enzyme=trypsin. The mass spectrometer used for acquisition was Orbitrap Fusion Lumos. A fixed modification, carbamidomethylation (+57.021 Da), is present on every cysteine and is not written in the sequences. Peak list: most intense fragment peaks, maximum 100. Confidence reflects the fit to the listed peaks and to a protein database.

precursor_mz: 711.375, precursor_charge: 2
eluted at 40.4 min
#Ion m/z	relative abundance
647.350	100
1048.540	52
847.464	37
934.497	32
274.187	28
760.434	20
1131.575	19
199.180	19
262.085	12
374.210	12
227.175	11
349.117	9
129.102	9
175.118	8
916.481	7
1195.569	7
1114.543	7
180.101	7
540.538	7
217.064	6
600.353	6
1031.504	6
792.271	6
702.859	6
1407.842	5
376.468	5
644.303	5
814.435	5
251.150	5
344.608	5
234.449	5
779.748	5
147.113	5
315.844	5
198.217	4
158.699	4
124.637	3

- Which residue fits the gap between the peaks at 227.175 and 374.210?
  The residue matching the gap of 147.035 is methionine (M) with oxidation, residue mass 147.035.

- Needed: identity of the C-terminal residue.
  Arginine, i.e. R.

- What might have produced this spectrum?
  1. LLM[+15.9949]NSSIPFEVR | confident

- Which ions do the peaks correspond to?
  y1: 175.118
a2: 199.180
b2: 227.175
int. M[+15.9949]N: 262.085
y2: 274.187
int. M[+15.9949]NS: 349.117
b3: 374.210
b6-H2O: 644.303
y5: 647.350
precursor-NH3++: 702.859
y6: 760.434
y7: 847.464
y8-H2O: 916.481
y8: 934.497
y9-NH3: 1031.504
y9: 1048.540
y10-CH4SO: 1131.575
y10: 1195.569

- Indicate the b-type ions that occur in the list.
  b2 and b3.